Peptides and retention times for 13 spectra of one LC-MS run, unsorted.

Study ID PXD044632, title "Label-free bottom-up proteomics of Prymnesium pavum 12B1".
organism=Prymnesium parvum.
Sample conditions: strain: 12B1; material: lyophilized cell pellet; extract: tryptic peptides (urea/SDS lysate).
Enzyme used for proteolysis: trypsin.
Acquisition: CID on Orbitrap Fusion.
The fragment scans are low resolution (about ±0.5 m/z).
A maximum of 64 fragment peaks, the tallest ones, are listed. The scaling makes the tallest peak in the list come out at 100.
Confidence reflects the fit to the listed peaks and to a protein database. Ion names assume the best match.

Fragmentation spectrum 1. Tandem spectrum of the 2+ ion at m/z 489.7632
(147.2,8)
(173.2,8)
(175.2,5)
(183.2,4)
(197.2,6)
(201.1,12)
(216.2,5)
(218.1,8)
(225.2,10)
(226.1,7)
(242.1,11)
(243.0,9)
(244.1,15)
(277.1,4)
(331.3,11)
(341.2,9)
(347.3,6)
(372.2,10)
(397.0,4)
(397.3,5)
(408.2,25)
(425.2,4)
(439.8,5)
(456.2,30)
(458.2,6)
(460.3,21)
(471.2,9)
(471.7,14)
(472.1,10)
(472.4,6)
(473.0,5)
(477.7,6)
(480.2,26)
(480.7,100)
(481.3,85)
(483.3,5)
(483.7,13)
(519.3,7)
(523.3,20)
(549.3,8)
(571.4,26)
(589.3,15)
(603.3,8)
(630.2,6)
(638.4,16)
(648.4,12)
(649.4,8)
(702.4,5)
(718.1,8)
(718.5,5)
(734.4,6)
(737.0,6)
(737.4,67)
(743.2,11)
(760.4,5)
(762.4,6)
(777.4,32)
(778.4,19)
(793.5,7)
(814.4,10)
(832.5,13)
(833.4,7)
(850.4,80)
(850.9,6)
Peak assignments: y1 (147.2), b2-NH3 (225.2), b2 (242.1), y2-NH3 (244.1), b3 (341.2), y3 (408.2), b4 (456.2), p-H2O^2 (480.7), y4 (523.3), b5 (571.4), y5 (638.4), b6 (718.5), y6 (737.4), b7-H2O (814.4), b7 (832.5), y7 (850.4)
Assignment: KLVDDFNK
Estimated confidence: 99%
tR = 32.4 min

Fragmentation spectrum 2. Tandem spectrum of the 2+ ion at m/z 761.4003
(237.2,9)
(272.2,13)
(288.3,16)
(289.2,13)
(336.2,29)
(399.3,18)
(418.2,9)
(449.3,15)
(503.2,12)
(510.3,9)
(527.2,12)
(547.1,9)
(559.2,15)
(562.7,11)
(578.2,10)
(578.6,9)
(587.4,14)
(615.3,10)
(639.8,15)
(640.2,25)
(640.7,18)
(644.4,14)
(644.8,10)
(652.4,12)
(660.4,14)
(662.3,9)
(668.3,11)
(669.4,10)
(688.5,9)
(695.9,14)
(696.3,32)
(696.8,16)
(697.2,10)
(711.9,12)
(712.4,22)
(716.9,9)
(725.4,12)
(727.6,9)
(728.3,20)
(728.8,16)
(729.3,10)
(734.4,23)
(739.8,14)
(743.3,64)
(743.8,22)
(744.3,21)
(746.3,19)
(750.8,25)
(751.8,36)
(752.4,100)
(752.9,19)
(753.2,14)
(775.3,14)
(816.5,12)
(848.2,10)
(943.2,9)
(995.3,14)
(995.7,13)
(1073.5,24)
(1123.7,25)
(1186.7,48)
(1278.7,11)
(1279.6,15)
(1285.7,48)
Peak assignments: b2 (237.2), b3 (336.2), y3-H2O (399.3), b4 (449.3), b5 (578.2), y5 (587.4), y12^2 (711.9), p-H2O^2 (752.4), y9 (1073.5), y10 (1186.7), y11 (1285.7)
Assignment: VHVLENNEGLLER
Estimated confidence: 99%
tR = 59.3 min

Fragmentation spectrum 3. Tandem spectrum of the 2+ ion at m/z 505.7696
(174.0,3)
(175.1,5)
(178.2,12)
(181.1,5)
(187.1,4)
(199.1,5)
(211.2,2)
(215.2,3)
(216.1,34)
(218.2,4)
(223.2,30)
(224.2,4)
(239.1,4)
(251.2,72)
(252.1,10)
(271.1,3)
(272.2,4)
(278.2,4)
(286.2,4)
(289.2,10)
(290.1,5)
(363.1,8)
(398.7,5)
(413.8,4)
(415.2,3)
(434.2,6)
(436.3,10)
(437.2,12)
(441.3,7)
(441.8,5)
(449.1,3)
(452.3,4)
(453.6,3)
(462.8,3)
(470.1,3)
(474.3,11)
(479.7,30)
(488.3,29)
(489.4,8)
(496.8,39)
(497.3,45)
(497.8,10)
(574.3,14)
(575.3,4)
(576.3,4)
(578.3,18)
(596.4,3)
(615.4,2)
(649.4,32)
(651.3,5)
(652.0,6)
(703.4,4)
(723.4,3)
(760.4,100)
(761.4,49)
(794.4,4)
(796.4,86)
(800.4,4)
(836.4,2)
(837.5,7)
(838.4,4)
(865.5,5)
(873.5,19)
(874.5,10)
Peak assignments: y1 (175.1), a2 (223.2), b2 (251.2), y2-NH3 (286.2), b4 (437.2), p-H2O^2 (497.3), y5 (574.3), y5+i (575.3), y6 (703.4), y7 (760.4), y7+i (761.4), b8 (836.4), y8 (873.5), y8+i (874.5)
Assignment: HLGEASLQR
Estimated confidence: 99%
tR = 23.2 min

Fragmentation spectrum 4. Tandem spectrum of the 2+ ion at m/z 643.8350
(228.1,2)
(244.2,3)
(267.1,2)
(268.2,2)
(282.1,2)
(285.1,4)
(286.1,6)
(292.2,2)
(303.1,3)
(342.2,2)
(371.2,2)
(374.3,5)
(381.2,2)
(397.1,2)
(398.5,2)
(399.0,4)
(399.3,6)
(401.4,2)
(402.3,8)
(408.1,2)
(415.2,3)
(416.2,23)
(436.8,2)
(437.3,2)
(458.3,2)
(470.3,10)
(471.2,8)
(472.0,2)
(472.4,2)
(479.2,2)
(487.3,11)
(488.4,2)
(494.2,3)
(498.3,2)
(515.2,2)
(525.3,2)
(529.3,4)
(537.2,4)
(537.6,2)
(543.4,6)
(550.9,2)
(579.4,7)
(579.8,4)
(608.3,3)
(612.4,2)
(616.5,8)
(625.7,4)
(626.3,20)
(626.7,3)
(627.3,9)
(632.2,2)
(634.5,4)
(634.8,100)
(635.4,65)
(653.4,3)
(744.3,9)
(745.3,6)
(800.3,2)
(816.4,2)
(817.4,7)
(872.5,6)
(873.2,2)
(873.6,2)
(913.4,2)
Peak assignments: b3-H2O (282.1), y2 (303.1), y3 (374.3), b4-H2O (397.1), b4 (415.2), y4-NH3 (470.3), y4 (487.3), y4+i (488.4), b5 (543.4), y10^2 (579.4), y5 (616.5), p-H2O^2 (634.8), b6-H2O (653.4), y6 (744.3), b7 (800.3), y7 (872.5)
Assignment: EGLDKQELAQR
Estimated confidence: 99%
tR = 31.1 min

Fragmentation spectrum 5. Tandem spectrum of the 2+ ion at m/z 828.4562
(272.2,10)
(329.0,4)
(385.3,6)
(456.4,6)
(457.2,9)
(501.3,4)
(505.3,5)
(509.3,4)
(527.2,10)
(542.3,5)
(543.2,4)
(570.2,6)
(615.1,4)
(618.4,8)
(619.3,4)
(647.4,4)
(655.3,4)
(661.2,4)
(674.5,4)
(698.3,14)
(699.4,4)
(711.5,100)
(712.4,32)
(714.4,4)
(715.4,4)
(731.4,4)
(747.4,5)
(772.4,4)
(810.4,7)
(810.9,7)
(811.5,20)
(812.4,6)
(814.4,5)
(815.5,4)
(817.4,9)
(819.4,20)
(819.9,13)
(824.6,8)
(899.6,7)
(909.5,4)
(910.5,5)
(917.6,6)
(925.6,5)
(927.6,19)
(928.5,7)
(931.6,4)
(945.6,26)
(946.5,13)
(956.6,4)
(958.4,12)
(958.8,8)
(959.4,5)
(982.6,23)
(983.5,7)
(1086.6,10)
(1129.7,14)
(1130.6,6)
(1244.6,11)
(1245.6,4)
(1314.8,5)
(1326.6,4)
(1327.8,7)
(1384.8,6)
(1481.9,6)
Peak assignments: y2 (272.2), y3 (385.3), y4 (456.4), b5-H2O (509.3), b5 (527.2), y7 (711.5), y7+i (712.4), b7-NH3 (714.4), b7 (731.4), b8-H2O (814.4), p-H2O^2 (819.4), y8 (824.6), a9 (917.6), y9 (925.6), b9-H2O (927.6), b9 (945.6), b9+i (946.5), y10 (982.6), y10+i (983.5), y11 (1129.7), y11+i (1130.6), y12 (1244.6), y12+i (1245.6), b14 (1384.8), b15 (1481.9)
Assignment: LLGQDFGTLPGTALPR
Estimated confidence: 99%
tR = 98.8 min

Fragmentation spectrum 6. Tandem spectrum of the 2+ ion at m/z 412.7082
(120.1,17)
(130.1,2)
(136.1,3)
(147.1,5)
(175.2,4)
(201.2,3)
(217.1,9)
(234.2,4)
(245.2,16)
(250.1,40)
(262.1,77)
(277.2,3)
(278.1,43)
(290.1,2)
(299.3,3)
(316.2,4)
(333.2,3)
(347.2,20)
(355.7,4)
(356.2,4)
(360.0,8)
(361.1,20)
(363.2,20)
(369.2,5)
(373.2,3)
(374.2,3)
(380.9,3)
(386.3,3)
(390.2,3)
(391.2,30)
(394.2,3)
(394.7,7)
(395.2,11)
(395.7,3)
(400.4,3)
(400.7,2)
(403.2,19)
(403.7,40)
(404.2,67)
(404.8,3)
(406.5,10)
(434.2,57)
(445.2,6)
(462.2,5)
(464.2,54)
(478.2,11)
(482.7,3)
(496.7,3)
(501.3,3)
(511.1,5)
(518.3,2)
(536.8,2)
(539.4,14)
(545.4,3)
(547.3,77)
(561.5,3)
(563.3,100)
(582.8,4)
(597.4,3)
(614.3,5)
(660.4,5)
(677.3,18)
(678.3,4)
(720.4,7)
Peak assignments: y1-NH3 (130.1), y1 (147.1), a2 (234.2), b2-NH3 or y2-NH3 (245.2), y2 or b2 (262.1), a3 (333.2), b3 (361.1), y3 (363.2), p-H2O^2 (403.7), b4-NH3 (445.2), b4 (462.2), y4 (464.2), y5 (563.3), y6 (677.3)
Assignment: FNVTTDK
Estimated confidence: 99%
tR = 27.5 min

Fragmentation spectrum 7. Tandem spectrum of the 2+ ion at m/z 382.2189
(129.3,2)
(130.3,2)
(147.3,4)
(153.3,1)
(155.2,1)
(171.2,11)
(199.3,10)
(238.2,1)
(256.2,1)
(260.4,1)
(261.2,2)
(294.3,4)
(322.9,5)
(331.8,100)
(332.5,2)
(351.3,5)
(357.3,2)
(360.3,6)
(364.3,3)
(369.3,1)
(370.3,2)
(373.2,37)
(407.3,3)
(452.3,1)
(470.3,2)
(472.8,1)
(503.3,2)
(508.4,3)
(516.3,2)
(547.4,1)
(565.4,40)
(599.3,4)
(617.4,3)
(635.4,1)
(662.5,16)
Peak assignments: y1-H2O (129.3), y1 (147.3), a2 (171.2), b2 (199.3), y2 (294.3), y6-H2O^2 (322.9), y6^2 (331.8), b4 (357.3), p-H2O^2 (373.2), y3 (407.3), y4 (508.4), y5 (565.4), b6-H2O (599.3), b6 (617.4), y6 (662.5)
Assignment: TPGTLFK
Estimated confidence: 99%
tR = 42.2 min

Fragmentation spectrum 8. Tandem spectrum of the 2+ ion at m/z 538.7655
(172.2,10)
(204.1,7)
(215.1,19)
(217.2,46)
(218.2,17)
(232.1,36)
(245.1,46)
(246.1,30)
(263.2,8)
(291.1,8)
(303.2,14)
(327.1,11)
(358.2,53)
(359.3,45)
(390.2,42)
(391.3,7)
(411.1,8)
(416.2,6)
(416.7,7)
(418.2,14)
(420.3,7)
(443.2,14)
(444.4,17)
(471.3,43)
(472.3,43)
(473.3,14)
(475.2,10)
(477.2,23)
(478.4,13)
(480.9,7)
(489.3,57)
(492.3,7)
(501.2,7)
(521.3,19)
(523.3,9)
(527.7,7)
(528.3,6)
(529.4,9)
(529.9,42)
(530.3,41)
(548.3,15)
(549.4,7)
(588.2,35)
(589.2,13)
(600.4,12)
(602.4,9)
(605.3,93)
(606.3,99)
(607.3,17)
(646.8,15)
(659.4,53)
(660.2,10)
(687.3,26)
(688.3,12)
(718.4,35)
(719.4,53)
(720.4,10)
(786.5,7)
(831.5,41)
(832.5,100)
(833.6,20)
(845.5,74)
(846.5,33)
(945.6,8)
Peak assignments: a2 (204.1), y2-NH3 (215.1), b2 or y2 (232.1), y5^2 (245.1), y3 (303.2), y4 (390.2), y4+i (391.3), b3 (418.2), b4 (475.2), y5 (489.3), p-H2O^2 (529.9), b5 (588.2), b5+i (589.2), y6 (602.4), y7 (659.4), y7+i (660.2), b6 (687.3), b6+i (688.3), y8 (845.5), y8+i (846.5)
Assignment: AC[Carbamidomethyl]WGIVSAGR
Estimated confidence: 99%
tR = 66.3 min

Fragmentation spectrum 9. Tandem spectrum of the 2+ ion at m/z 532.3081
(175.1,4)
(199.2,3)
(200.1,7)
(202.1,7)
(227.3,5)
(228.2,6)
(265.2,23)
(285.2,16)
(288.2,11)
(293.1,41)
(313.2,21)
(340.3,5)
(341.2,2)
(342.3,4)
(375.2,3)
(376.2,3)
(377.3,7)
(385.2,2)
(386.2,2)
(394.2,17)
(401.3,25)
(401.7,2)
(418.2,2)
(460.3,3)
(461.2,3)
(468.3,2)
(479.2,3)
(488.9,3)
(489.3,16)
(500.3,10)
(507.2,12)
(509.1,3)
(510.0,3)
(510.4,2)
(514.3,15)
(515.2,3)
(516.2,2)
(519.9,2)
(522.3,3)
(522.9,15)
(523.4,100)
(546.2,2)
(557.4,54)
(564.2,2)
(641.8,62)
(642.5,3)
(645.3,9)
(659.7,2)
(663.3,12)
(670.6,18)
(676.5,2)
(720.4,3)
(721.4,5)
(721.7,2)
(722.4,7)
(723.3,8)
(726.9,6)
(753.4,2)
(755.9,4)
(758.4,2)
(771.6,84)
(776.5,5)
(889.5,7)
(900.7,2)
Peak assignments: y1 (175.1), a2 (265.2), y2 (288.2), b2 (293.1), b3 (394.2), y3 (401.3), a4 (479.2), b4-H2O (489.3), y4 (500.3), b4 (507.2), p-H2O^2 (523.4), b5-H2O (546.2), y5 (557.4), b5 (564.2), b6-H2O (645.3), b6 (663.3), y6 (670.6), y7-H2O (753.4), b7-H2O (758.4), y7 (771.6), b7 (776.5), b8 (889.5)
Assignment: YETLGVLIR
Estimated confidence: 99%
tR = 84.0 min

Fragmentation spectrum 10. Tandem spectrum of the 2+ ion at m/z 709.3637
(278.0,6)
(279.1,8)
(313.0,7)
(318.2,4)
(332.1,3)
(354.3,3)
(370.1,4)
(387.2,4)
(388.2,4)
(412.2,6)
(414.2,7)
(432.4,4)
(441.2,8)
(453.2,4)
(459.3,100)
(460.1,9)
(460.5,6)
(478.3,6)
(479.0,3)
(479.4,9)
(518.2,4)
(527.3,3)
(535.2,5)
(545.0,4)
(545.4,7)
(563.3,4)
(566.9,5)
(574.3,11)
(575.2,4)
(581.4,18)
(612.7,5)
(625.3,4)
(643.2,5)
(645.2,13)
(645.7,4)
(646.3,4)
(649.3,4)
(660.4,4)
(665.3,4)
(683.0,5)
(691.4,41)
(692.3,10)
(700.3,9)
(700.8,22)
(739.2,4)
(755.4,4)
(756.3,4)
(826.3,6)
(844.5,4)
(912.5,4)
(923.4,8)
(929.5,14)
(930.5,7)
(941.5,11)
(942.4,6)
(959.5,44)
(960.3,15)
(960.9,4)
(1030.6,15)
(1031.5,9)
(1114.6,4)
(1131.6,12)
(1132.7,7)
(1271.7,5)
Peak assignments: b4-H2O (370.1), b4 (388.2), y4-H2O (441.2), y4 (459.3), a6 (518.2), y5 (574.3), y5+i (575.2), y6 (645.2), b7 (660.4), p-H2O^2 (700.3), b8-H2O (755.4), b8-NH3 (756.3), b9-H2O (826.3), b9 (844.5), y9-NH3 (912.5), y9 (929.5), y9+i (930.5), b10-H2O (941.5), b10 (959.5), b10+i (960.3), y10 (1030.6), y10+i (1031.5), y11-NH3 (1114.6), y11 (1131.6), y11+i (1132.7), b13 (1271.7)
Assignment: TGQTTGNLADPSKK
Estimated confidence: 99%
tR = 16.5 min

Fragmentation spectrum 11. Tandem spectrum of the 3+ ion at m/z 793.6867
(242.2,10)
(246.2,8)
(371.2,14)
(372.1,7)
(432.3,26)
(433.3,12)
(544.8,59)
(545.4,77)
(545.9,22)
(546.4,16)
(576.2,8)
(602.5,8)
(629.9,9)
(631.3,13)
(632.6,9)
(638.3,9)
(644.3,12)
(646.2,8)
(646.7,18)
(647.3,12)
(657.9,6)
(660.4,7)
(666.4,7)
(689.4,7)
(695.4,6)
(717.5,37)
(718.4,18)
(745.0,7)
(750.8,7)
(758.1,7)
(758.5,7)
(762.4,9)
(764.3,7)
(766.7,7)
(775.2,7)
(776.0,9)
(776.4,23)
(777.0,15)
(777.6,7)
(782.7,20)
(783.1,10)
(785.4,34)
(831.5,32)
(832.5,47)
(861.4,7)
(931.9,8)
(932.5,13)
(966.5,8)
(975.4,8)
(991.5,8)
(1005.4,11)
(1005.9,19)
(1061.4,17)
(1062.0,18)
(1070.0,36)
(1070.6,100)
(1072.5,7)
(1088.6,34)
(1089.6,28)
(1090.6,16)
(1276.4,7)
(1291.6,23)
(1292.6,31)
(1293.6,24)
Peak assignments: b2 (242.2), y2 (246.2), b3 (371.2), y4 (432.3), y10^2 (544.8), y5 (545.4), b11^2 (646.7), b5-H2O (647.3), y6 (660.4), y7 (717.5), y7+i (718.4), y8 (831.5), y9 (991.5), y18^2 (1005.4), y10 (1088.6), y10+i (1089.6), b11 (1291.6)
Assignment: IQEFFGHASC[Carbamidomethyl]NPC[Carbamidomethyl]NGDISVAR
Estimated confidence: 99%
tR = 74.4 min

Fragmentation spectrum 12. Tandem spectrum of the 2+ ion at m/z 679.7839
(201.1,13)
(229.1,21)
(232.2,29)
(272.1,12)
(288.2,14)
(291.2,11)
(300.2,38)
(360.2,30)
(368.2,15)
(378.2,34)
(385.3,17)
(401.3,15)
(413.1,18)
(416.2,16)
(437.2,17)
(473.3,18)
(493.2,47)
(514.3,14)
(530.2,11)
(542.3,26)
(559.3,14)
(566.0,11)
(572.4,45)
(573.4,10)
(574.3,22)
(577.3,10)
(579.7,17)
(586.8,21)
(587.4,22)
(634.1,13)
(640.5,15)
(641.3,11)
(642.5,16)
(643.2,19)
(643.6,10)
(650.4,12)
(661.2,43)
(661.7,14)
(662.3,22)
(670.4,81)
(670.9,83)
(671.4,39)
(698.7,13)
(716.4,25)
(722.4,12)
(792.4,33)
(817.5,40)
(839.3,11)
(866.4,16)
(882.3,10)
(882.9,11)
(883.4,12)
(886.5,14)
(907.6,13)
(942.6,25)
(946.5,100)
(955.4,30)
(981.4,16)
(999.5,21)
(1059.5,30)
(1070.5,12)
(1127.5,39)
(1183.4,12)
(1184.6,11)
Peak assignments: y3 (291.2), y4-H2O (360.2), y4 (378.2), y5 (493.2), y10^2 (586.8), p-H2O^2 (670.9), y7 (792.4), b7 (866.4), y8 (955.4), b8 (981.4)
Assignment: GEGC[Carbamidomethyl]YLWDSSGK
Estimated confidence: 99%
tR = 69.6 min

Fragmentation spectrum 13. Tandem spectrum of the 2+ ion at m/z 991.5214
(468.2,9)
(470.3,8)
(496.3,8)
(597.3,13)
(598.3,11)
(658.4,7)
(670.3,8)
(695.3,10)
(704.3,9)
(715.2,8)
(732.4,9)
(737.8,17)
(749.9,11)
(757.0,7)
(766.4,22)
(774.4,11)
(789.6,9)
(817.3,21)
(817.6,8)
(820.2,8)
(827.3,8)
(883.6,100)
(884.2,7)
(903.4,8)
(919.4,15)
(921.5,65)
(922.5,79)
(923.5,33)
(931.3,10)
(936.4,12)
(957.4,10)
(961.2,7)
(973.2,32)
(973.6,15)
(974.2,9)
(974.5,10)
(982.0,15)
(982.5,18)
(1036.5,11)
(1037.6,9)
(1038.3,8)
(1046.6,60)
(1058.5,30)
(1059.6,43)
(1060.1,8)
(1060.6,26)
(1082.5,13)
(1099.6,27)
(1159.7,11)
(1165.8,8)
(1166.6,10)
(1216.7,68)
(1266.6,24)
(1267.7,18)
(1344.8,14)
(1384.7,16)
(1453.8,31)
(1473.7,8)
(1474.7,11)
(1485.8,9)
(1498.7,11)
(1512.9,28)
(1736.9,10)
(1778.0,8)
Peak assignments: b4 (470.3), y6 (658.4), y14^2 (757.0), b7 (766.4), y8 (883.6), b9 (936.4), p-H2O^2 (982.5), y9 (1046.6), b10-NH3 (1082.5), b10 (1099.6), y10 (1159.7), y11 (1216.7), y12 (1344.8), b13 (1453.8), y14 (1512.9), b16 (1736.9)
Assignment: LQNNPAQGLYPQEALVAR
Estimated confidence: 99%
tR = 84.2 min